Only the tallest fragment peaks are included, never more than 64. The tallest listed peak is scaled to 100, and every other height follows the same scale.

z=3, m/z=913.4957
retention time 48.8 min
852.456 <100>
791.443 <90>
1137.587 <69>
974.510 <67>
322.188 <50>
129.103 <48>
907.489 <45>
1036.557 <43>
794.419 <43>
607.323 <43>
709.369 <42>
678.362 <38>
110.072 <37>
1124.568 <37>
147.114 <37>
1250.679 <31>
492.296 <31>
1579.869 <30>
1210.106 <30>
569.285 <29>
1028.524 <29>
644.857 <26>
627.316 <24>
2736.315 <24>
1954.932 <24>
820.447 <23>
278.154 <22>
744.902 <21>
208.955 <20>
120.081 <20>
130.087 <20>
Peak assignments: y1+ 147.114 | y2+ 278.154 | y7+ 794.419 | y8+ 907.489 | y9+ 1036.557 | y10+ 1137.587 | y10++ 569.285 | y11+ 1250.679 | y18++ 974.510 | b3+ 322.188 | b5+ 492.296 | b6+ 607.323 | b7+ 678.362 | b8+ 791.443 | b13++ 644.857 | b14++ 709.369 | b15++ 744.902 | y1-H2O+ 129.103 | y1-NH3+ 130.087 | H immonium 110.072
Matches:
#1 LAHGIDALPASLEEALTELSKDSVMK (prob. 0.90)
Share of listed intensity explained: 70%
Bond coverage: 14 of 25
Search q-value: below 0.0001
Taxon: Acididesulfobacillus acetoxydans
Measured neutral mass: 2737.465 Da
Order not fixed by the main ion series: L1-H3, G4-I5, P9-E13, S20-V24

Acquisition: Sample origin: Acididesulfobacillus acetoxydans. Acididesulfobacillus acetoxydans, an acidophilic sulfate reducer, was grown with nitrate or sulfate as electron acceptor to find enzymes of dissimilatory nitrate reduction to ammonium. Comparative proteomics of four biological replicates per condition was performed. Conditions of this sample: strain: DSM 29876; material: cells; medium: anoxic basal medium with glycerol and yeast extract; time: mid-exponential phase; treatment: nitrate as electron acceptor (20 mM nitrate). Protease used: trypsin. Spectra were recorded on Orbitrap Exploris 480 using HCD fragmentation.